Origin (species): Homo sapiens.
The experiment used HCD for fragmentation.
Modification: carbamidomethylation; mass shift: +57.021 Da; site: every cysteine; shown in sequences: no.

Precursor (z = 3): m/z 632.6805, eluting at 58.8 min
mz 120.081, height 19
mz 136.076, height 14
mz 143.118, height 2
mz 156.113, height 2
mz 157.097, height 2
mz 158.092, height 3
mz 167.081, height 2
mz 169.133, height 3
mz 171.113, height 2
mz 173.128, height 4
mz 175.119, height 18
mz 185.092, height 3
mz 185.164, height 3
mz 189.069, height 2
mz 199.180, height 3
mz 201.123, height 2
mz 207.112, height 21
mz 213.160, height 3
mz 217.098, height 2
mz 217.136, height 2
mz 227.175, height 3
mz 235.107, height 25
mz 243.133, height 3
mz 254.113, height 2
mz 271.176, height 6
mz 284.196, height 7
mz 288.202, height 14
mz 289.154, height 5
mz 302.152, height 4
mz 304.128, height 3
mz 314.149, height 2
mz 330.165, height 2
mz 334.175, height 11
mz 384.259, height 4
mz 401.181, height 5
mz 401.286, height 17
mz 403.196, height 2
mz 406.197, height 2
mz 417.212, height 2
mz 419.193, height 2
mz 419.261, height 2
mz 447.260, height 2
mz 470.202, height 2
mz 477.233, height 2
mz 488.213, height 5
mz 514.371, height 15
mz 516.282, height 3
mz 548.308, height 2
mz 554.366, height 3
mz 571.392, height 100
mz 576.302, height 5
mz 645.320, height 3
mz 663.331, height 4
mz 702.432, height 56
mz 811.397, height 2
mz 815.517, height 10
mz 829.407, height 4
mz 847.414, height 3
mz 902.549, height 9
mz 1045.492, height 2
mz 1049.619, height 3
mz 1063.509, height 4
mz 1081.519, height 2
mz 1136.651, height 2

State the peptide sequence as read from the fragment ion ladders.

The precursor sits at m/z 632.6805 with charge 3+, so the neutral mass is 1895.020 Da.

The y series is read from the C-terminus and starts from water plus a proton (19.018):
y1 175.119: +156.101 = R
y2 288.202: +113.083 = L/I
y3 401.286: +113.084 = L/I
y4 514.371: +113.085 = L/I
y5 571.392: +57.021 = G
y6 702.432: +131.040 = M
y7 815.517: +113.085 = L/I
y8 902.549: +87.032 = S
y9 1049.619: +147.070 = F
y10 1136.651: +87.032 = S
From the final y ion to the whole peptide (MH+): 759.38 = unidentified residues

b ladder, starting at 1.007 for a proton, read from the N-terminus:
b2 235.107: +234.100 = perhaps A + Y, or F + S, or H + P (order unknown)
b3 334.175: +99.068 = V
b4 447.260: +113.085 = L/I
b5 576.302: +129.042 = E
b6 663.331: +87.029 = S
b8 847.414: +184.083 = perhaps P + S (order unknown)
b10 1081.519: +234.105 = perhaps A + Y, or F + S, or H + P (order unknown)

Joining the ladders at b 663.331 and y 1136.651: 97.05 = P

These steps get as far as <234.100>VLESPSFSLMGLLLR, leaving the gaps open. L stands for leucine or isoleucine, which have the same mass.

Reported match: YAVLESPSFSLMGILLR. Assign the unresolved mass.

YA accounts for the 234.100 gap (calc. 234.100).
The whole peptide comes to 1895.023 Da, against 1895.020 measured.

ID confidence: almost certain
Matched peaks: 175.12 = y1 | 288.20 = y2 | 401.29 = y3 | 514.37 = y4 | 571.39 = y5 | 702.43 = y6 | 815.52 = y7 | 902.55 = y8 | 1049.62 = y9 | 1136.65 = y10 | 235.11 = b2 | 334.18 = b3 | 447.26 = b4 | 576.30 = b5 | 663.33 = b6 | 847.41 = b8 | 1081.52 = b10 | 158.09 = y1-NH3 | 271.18 = y2-NH3 | 384.26 = y3-NH3 | 554.37 = y5-NH3 | 217.10 = b2-H2O | 645.32 = b6-H2O | 829.41 = b8-H2O | 1063.51 = b10-H2O | 207.11 = a2 | 419.26 = a4 | 548.31 = a5 | 143.12 = internal AV-CO | 157.10 = internal SP-CO | 167.08 = internal SP-H2O | 171.11 = internal AV | 173.13 = internal SL-CO | 185.09 = internal SP | 185.16 = internal VL-CO | 189.07 = internal MG | 199.18 = internal IL-CO | 201.12 = internal SL | 213.16 = internal VL | 227.18 = internal IL | 243.13 = internal LE | 284.20 = internal AVL | 302.15 = internal LMG | 330.17 = internal LES | 419.19 = internal SPSF | 120.08 = Imm-F | 136.08 = Imm-Y